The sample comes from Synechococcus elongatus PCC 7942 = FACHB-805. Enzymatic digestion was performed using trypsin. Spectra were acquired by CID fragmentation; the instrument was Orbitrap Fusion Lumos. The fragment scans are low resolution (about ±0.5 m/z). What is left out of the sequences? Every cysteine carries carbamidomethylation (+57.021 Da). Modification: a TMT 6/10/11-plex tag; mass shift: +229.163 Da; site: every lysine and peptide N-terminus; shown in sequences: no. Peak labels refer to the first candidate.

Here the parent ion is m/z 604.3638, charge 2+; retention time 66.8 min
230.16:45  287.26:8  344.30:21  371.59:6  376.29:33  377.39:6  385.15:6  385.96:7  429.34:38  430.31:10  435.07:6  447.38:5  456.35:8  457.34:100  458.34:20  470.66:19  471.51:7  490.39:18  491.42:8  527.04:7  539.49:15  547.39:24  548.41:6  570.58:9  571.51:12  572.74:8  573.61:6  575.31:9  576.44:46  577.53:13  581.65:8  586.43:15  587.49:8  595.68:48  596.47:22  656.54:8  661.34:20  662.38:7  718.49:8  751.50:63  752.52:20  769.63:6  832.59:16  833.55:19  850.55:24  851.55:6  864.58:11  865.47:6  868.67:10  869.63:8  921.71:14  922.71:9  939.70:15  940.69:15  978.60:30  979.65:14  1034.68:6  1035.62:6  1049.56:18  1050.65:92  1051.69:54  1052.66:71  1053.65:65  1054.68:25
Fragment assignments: 376.29 (y1), 490.39 (y2), 547.39 (y3), 751.50 (y5), 864.58 (y6), 921.71 (y7), 287.26 (b1), 344.30 (b2), 457.34 (b3), 661.34 (b5), 718.49 (b6), 832.59 (b7), 586.43 (b4-18), 429.34 (a3), 595.68 (precursor-18(2+)), 377.39 (y1 13C), 458.34 (b3 13C), 548.41 (y3 13C), 662.38 (b5 13C), 752.52 (y5 13C), 865.47 (y6 13C), 922.71 (y7 13C)
Putative peptide: GGLFGGNK
How sure: 0.99
Mods: only the fixed ones
Elemental formula: C49[13C]8H92N12[15N]2O14
Theoretical neutral mass: 1206.7127 Da
Precursor error: +0.3 ppm
Intensity explained: 39%
Neutral mass: 1206.713 Da
Order not fixed by the main ion series: F4-G5